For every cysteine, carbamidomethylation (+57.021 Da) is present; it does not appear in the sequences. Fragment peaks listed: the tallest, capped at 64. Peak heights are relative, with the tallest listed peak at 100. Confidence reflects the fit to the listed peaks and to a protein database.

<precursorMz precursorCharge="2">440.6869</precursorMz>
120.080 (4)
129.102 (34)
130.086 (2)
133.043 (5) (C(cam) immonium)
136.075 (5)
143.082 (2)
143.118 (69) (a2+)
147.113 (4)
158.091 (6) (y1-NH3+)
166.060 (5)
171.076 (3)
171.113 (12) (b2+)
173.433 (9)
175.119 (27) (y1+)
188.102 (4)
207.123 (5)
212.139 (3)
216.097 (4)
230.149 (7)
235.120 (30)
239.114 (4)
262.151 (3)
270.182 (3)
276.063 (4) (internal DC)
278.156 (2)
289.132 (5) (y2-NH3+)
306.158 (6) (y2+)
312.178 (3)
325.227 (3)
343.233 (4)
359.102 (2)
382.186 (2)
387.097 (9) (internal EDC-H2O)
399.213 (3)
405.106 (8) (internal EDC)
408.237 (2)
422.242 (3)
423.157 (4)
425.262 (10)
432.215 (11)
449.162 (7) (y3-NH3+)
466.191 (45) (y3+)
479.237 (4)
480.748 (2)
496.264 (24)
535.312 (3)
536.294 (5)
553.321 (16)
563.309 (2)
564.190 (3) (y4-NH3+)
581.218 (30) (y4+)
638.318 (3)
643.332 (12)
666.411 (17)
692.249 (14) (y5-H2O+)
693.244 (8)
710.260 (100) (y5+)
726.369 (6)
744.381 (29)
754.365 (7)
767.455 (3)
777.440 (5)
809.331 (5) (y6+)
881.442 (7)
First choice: AVEDCMR, secure
Elemental formula: C33H57N11O13S2
Error: +1.6 ppm
Explained intensity: 51%
Bonds covered: 6 of 6
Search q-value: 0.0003
Observed mass: 879.359 Da
Order not shown by the fragments: none

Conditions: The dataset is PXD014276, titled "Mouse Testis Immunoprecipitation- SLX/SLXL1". Taxonomy: Mus musculus. Recorded for this sample: material: testis lysate; treatment: SLX/SLXL1 antibody immunoprecipitation. Protein cleavage by trypsin. Dissociation method: HCD.